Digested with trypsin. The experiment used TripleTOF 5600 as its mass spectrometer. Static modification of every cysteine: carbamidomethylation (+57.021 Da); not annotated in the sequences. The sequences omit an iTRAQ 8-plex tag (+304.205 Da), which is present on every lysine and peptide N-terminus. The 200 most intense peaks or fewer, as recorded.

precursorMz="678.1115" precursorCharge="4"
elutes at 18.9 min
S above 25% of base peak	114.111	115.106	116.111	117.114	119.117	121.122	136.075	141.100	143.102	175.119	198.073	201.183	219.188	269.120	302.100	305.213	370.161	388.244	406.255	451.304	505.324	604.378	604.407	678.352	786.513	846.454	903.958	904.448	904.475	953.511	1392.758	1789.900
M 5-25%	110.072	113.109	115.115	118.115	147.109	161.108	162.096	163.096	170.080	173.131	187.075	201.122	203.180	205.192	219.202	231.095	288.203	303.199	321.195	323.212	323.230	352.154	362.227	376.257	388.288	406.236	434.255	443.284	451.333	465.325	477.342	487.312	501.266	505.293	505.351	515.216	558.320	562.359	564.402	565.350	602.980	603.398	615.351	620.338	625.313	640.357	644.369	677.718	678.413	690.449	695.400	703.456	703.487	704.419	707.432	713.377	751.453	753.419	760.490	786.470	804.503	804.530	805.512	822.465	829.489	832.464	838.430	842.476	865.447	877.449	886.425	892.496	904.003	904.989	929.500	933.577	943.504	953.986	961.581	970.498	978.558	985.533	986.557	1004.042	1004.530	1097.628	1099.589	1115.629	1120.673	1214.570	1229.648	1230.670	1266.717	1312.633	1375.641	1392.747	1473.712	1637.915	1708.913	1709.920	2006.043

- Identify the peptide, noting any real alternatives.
  TVVVTVN[Deamidated]GEIYNHEELRK - probable

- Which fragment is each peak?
  110.072 -> imm(H); 113.109 -> reporter; 114.111 -> reporter; 115.106 -> reporter; 115.115 -> reporter; 116.111 -> reporter; 117.114 -> reporter; 118.115 -> reporter; 119.117 -> reporter; 121.122 -> reporter; 136.075 -> imm(Y); 302.100 -> int. N[Deamidated]GE; 305.213 -> whole tag; 406.255 -> b1; 451.304 -> y1; 477.342 -> a2; 487.312 -> b2-H2O; 505.324 -> b2; 558.320 -> y6²⁺; 602.980 -> y12³⁺; 604.407 -> b3; 615.351 -> y7²⁺; 703.456 -> b4; 703.487 -> y3-NH3; 753.419 -> y9²⁺; 786.513 -> b5-H2O; 804.503 -> b5; 805.512 -> b5 13C; 846.454 -> y11²⁺; 903.958 -> y12²⁺; 904.448 -> y12²⁺ 13C; 953.511 -> y13²⁺; 961.581 -> y5-NH3; 978.558 -> y5; 1004.042 -> y14²⁺; 1004.530 -> y14²⁺ 13C; 1097.628 -> y6-H2O; 1115.629 -> y6; 1229.648 -> y7; 1230.670 -> y7 13C; 1392.758 -> y8; 1789.900 -> y12-NH3

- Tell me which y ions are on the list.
  y1, y5, y6, y7, y8, y9, y11, y12, y13 and y14.

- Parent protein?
  Asparagine synthetase [glutamine-hydrolyzing] (Ahy_A07g032414, A0A444YB10), residues 69 to 86.